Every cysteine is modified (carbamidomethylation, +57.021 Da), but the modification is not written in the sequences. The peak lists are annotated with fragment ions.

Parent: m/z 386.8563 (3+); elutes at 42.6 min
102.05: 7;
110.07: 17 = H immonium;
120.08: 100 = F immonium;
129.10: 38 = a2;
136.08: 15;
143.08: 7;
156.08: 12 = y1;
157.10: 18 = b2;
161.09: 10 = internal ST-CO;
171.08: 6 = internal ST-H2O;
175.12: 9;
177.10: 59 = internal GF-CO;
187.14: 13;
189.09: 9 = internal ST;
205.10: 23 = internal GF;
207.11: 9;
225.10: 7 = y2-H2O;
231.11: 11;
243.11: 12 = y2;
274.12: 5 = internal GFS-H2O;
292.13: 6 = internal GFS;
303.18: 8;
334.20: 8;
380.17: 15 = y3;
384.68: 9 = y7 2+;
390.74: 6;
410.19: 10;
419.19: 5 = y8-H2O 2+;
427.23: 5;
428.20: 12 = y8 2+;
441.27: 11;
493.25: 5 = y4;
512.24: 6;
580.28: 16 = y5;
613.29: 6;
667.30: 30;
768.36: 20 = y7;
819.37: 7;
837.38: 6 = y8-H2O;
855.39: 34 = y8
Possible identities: {"VGFSTSSLHSH": 0.99}
Formula: C50H75N15O17; Mass error: +0.5 ppm; Matched intensity: 73%; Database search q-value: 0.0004; Neutral mass: 1157.547 Da; Cleavage: one end was not made by the enzyme; Residues whose order the peaks leave open: V1-G2, T5-S6

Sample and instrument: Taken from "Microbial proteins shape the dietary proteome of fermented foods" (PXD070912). Experimental condition: material: tempeh; extract: SDS lysate, S-Trap tryptic peptides. Digestion protease: trypsin. MS instrument: Orbitrap Exploris 480 | fragmentation: HCD.